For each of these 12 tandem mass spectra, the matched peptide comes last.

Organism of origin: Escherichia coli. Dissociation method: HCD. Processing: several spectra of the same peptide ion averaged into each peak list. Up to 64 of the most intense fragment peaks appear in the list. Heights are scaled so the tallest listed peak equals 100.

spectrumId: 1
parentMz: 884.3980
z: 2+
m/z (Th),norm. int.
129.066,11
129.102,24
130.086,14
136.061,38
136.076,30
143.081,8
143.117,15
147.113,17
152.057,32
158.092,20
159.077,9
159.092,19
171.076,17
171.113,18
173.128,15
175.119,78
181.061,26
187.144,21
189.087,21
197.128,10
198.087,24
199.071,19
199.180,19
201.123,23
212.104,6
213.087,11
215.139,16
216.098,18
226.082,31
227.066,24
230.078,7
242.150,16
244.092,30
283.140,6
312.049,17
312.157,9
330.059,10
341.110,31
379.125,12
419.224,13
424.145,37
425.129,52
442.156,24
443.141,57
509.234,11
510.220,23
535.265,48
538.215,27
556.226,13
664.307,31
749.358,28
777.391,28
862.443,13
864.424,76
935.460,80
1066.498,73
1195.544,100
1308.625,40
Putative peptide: QDN(+0.98)TIEMASLESC(+57.02)IR (prob. 99%)
Ion assignments: 158.092: y1-NH3, 159.077: internal AS, 173.128: internal SL-CO, 175.119: y1, 187.144: internal TI-CO, 197.128: internal TI-H2O, 201.123: internal SL, 215.139: internal TI, 216.098: a2, 226.082: b2-H2O, 227.066: b2-NH3, 244.092: b2, 341.110: b3-H2O, 442.156: b4-H2O, 443.141: b4-NH3, 535.265: y4, 556.226: b5-NH3, 664.307: y5, 777.391: y6, 864.424: y7, 935.460: y8, 1066.498: y9, 1195.544: y10, 1308.625: y11

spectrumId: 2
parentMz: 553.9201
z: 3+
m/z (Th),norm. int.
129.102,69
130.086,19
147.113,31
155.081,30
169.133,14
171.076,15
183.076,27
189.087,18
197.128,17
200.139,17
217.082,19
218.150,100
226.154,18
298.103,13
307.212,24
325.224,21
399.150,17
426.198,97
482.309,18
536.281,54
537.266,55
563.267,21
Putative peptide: Q(-17.03)ADTNQEQAKTEDAK (prob. 90%)
Ion assignments: 129.102: y1-H2O, 130.086: y1-NH3, 147.113: y1, 155.081: a2, 183.076: b2, 200.139: y2-H2O, 218.150: y2, 298.103: b3, 399.150: b4, 563.267: y5

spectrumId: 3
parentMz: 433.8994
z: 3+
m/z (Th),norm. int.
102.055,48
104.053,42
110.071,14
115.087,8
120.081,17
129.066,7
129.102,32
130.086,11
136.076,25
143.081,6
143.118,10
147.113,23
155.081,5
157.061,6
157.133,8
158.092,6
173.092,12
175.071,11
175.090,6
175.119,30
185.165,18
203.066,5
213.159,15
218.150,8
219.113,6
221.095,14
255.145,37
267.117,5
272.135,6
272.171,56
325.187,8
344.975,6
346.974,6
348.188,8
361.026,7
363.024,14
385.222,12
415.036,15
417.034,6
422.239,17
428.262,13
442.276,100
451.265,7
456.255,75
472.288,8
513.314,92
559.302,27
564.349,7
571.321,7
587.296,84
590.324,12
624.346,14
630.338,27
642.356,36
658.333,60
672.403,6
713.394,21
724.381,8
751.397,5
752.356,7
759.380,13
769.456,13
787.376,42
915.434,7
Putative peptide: RDIAMAEAGIPR (prob. 99%)
Ion assignments: 102.055: imm E, 104.053: imm M, 129.066: internal AG, 158.092: y1-NH3, 175.119: y1, 255.145: y2-NH3, 272.135: b2, 272.171: y2, 385.222: b3, 428.262: a4, 442.276: y4, 456.255: b4, 513.314: y5, 559.302: a5, 587.296: b5, 624.346: y6-H2O, 630.338: a6, 642.356: y6, 658.333: b6, 713.394: y7, 759.380: a7, 787.376: b7, 915.434: b9

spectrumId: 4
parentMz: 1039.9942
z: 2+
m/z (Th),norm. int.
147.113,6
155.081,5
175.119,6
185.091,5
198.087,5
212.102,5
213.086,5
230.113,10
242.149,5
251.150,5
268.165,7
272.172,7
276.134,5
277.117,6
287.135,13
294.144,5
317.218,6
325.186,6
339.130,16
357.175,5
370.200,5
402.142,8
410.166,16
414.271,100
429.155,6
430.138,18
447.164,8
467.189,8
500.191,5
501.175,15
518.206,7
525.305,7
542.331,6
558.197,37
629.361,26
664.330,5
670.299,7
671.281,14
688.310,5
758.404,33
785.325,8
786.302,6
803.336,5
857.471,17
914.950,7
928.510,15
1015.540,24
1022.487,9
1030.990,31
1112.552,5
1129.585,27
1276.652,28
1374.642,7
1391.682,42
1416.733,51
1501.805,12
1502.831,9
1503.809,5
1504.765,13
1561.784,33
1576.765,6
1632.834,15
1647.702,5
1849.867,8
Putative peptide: QTGC(+57.02)AGLDFNSAVESQPGIK (prob. 99%)
Ion assignments: 147.113: y1, 155.081: internal PG, 212.102: b2-H2O, 213.086: b2-NH3, 230.113: b2, 242.149: internal AGL, 268.165: internal PGI, 287.135: b3, 317.218: y3, 357.175: internal AGLD, 414.271: y4, 429.155: b4-H2O, 430.138: b4-NH3, 447.164: b4, 500.191: b5-H2O, 501.175: b5-NH3, 518.206: b5, 525.305: y5-NH3, 542.331: y5, 558.197: b6-NH3, 629.361: y6, 670.299: b7-H2O, 671.281: b7-NH3, 688.310: b7, 758.404: y7, 785.325: b8-H2O, 786.302: b8-NH3, 803.336: b8, 857.471: y8, 928.510: y9, 1015.540: y10, 1030.990: precursor-H2O^2+, 1112.552: y11-NH3, 1129.585: y11, 1276.652: y12, 1374.642: y13-NH3, 1391.682: y13, 1504.765: y14, 1561.784: y15, 1632.834: y16, 1647.702: b16-H2O, 1849.867: y18

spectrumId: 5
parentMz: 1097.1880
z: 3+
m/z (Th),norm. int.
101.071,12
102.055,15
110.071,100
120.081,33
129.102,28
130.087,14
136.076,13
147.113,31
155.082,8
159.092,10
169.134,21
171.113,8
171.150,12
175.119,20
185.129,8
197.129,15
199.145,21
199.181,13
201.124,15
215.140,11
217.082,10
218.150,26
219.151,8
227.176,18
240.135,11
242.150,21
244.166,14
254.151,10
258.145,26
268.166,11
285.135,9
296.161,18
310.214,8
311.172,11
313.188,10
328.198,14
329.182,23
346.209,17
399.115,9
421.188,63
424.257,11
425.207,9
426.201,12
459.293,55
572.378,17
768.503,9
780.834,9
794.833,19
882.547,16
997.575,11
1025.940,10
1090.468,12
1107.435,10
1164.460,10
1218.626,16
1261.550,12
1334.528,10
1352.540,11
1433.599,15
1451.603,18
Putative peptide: Q(-17.03)ALEN(+0.98)GDEEHGTSVHFVTDELDGGPVILQAK (prob. 99%)
Ion assignments: 101.071: imm Q, 102.055: imm E, 110.071: imm H, 120.081: imm F, 129.102: y1-H2O, 130.087: y1-NH3, 147.113: y1, 155.082: a2, 169.134: internal PV-CO, 185.129: internal AL, 197.129: internal PV, 199.181: internal IL-CO, 201.124: y2-NH3, 217.082: internal TD, 218.150: y2, 219.151: y2 isotope, 227.176: internal IL, 242.150: internal LQ, 254.151: internal GPV, 268.166: a3, 285.135: internal HF, 296.161: b3, 310.214: internal PVI, 311.172: internal GGPV, 313.188: internal LQA, 328.198: y3-H2O, 329.182: y3-NH3, 346.209: y3, 425.207: b4, 459.293: y4, 572.378: y5, 768.503: y7, 794.833: b15^2+, 882.547: y9, 997.575: y10, 1025.940: b19^2+, 1090.468: b20^2+, 1107.435: b10, 1164.460: b11, 1261.550: b24^2+, 1334.528: b13-H2O, 1352.540: b13, 1433.599: b14-H2O, 1451.603: b14

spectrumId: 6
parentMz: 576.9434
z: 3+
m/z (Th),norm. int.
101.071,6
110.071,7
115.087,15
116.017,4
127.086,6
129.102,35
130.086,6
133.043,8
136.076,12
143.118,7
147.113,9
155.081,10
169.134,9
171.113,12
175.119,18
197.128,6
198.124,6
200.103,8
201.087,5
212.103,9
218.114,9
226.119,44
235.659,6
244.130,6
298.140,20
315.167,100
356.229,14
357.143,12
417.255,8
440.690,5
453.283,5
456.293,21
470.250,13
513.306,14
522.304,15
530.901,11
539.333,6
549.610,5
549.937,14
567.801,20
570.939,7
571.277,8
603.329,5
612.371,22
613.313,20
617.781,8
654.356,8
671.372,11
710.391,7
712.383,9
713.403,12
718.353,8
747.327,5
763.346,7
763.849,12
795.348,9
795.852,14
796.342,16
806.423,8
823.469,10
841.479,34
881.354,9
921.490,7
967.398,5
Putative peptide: QSGISHC(+57.02)GALDM(+15.99)PALR (prob. 90%)
Ion assignments: 101.071: a1, 110.071: imm H, 133.043: imm C(cam), 175.119: y1, 440.690: b9-H2O^2+, 456.293: y4, 539.333: y5-CH4SO, 570.939: precursor-H2O^3+, 571.277: precursor-NH3^3+, 603.329: y5, 654.356: y6-CH4SO, 718.353: y6, 881.354: b9-NH3

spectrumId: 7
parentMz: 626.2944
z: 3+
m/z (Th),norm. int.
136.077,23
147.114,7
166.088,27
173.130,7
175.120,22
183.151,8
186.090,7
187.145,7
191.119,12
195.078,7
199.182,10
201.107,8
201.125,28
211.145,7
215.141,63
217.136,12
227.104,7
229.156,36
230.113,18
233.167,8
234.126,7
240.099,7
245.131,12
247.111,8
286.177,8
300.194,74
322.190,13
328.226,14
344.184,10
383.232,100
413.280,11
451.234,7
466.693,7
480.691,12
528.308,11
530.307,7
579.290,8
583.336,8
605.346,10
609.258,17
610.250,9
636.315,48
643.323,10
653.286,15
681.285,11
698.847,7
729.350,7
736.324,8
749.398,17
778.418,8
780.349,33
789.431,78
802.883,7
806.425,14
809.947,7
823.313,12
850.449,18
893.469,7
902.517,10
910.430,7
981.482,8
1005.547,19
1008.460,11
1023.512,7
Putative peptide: Q(-17.03)FFDEGMHLPSPYGIR (prob. 90%)
Ion assignments: 136.077: imm Y, 175.120: y1, 605.346: y5, 789.431: y7, 902.517: y8

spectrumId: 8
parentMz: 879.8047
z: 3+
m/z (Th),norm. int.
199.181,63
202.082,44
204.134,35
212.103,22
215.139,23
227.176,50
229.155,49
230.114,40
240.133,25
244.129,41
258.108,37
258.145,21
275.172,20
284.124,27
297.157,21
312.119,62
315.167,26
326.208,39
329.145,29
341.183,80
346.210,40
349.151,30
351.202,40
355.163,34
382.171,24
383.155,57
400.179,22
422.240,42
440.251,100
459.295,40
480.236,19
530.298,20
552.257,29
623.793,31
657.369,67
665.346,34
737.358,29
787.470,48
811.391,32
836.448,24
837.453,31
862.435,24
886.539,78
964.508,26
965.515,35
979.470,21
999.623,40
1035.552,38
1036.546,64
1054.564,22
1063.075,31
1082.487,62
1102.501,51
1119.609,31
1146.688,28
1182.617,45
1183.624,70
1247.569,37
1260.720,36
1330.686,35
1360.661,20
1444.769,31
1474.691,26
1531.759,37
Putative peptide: QEAALGAGAAHSEALNFIVNTILAQK (prob. 90%)
Ion assignments: 230.114: a2, 258.108: b2, 258.145: y2-NH3, 275.172: y2, 297.157: internal VNT-H2O, 312.119: b3-NH3, 315.167: internal VNT, 329.145: b3, 346.210: y3, 382.171: b4-H2O, 383.155: b4-NH3, 400.179: b4, 459.295: y4, 480.236: b11-H2O^2+, 623.793: b14-H2O^2+, 737.358: b16-H2O^2+, 787.470: y7, 811.391: b17-NH3^2+, 886.539: y8, 999.623: y9, 1054.564: y21-NH3^2+, 1063.075: y21^2+, 1119.609: y22^2+, 1146.688: y10, 1247.569: b14-NH3, 1260.720: y11, 1360.661: b15-NH3, 1474.691: b16-NH3

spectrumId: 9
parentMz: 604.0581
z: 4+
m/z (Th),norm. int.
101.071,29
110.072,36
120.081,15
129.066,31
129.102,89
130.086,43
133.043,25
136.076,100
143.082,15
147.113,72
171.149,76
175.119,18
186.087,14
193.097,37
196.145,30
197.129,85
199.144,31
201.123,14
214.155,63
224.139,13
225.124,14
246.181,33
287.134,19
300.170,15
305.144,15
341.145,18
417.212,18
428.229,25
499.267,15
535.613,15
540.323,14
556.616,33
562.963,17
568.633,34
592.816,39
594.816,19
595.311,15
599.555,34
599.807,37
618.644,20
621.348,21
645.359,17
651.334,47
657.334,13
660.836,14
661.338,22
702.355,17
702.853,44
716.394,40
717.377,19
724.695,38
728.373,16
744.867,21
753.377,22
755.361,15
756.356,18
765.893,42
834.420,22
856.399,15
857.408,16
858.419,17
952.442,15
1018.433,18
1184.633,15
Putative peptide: QIGYVNAHGTSTPAGDKAEAQAVK (prob. 90%)
Ion assignments: 101.071: a1, 110.072: imm H, 129.066: internal AG, 129.102: y1-H2O, 130.086: y1-NH3, 136.076: imm Y, 147.113: y1, 186.087: internal NA, 214.155: a2, 224.139: b2-H2O, 225.124: b2-NH3, 246.181: y2, 341.145: internal PAGD, 556.616: y17^3+, 592.816: y12^2+, 599.555: precursor-H2O^4+, 599.807: precursor-NH3^4+, 645.359: y6, 651.334: y20^3+, 657.334: b6-H2O, 716.394: y7, 724.695: y22^3+, 728.373: b7-H2O, 765.893: y16^2+, 834.420: y17^2+, 1184.633: y12

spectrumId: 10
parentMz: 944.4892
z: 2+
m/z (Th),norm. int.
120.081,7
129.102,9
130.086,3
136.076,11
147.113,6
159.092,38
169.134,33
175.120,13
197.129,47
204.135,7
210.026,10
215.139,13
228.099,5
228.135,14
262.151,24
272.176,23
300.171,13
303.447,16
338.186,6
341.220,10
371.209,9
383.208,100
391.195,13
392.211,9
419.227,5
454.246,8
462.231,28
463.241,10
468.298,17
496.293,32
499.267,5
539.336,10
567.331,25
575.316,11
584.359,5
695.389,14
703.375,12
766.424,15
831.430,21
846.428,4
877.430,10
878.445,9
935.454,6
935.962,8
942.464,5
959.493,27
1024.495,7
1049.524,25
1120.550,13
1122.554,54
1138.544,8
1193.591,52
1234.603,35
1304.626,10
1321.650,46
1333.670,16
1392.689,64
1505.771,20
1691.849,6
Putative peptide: PVWIAQAYQQQIAESR (prob. 99%)
Ion assignments: 136.076: imm Y, 159.092: imm W, 169.134: a2, 175.120: y1, 197.129: b2, 262.151: y2, 272.176: internal WI-CO, 300.171: internal WI, 371.209: internal WIA, 383.208: b3, 391.195: y3, 462.231: y4, 463.241: y4 isotope, 468.298: a4, 496.293: b4, 499.267: internal WIAQ, 539.336: a5, 567.331: b5, 575.316: y5, 695.389: b6, 703.375: y6, 766.424: b7, 831.430: y7, 846.428: y14^2+, 942.464: y8-NH3, 959.493: y8, 1122.554: y9, 1193.591: y10, 1304.626: y11-NH3, 1321.650: y11, 1392.689: y12, 1505.771: y13, 1691.849: y14

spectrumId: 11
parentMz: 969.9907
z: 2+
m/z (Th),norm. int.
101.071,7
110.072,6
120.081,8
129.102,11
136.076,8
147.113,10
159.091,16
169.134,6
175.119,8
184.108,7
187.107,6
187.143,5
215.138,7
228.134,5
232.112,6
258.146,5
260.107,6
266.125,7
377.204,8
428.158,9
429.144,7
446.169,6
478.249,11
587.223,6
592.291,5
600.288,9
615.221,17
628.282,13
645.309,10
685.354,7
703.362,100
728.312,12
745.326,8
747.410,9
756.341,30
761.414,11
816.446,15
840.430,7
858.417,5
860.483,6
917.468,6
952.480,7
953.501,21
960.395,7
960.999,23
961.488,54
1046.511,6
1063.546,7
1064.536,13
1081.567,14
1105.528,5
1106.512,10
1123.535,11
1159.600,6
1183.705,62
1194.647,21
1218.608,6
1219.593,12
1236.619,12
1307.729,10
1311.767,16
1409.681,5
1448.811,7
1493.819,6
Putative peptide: QMADWLIQHIPQTTEK (prob. 99%)
Ion assignments: 101.071: a1, 110.072: imm H, 129.102: y1-H2O, 147.113: y1, 159.091: imm W, 232.112: a2, 258.146: y2-H2O, 260.107: b2, 266.125: internal QH, 377.204: y3, 428.158: b4-H2O, 429.144: b4-NH3, 446.169: b4, 478.249: y4, 615.221: b5-NH3, 685.354: y6-H2O, 703.362: y6, 728.312: b6-NH3, 745.326: b6, 747.410: y12^2+, 816.446: y7, 858.417: b7, 953.501: y8, 1063.546: y9-H2O, 1064.536: y9-NH3, 1081.567: y9, 1105.528: b9-H2O, 1106.512: b9-NH3, 1123.535: b9, 1194.647: y10, 1218.608: b10-H2O, 1219.593: b10-NH3, 1236.619: b10, 1307.729: y11, 1493.819: y12

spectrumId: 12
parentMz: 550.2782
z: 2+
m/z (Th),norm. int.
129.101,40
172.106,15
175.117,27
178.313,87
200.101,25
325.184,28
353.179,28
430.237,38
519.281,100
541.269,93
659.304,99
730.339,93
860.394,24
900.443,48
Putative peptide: QAGLAGGDSPAR (prob. 90%)
Ion assignments: 172.106: a2, 175.117: y1, 200.101: b2, 353.179: b4-NH3, 430.237: y4, 541.269: precursor-H2O^2+, 659.304: y7, 730.339: y8, 900.443: y10